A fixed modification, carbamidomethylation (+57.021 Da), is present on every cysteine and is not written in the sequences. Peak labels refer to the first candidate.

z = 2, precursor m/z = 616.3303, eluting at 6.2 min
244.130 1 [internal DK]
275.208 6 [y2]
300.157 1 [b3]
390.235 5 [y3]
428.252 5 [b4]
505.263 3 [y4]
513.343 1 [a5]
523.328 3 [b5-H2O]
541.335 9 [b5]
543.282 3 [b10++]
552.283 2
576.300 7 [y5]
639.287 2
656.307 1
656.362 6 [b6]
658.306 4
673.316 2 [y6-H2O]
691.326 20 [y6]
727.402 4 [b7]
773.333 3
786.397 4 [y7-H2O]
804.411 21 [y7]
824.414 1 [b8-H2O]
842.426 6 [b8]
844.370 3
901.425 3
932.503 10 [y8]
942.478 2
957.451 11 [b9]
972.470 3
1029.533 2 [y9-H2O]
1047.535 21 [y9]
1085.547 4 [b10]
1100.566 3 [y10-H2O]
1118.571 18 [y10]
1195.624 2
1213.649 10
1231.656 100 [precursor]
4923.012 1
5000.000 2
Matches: {"LADKIDADDKK": 0.99}
Modifications: none
Precursor mass error: +0.4 ppm
Bonds covered: 10 of 10
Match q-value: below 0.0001

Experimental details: Species of origin: Adineta vaga. enzyme=trypsin. Data acquired on timsTOF Pro.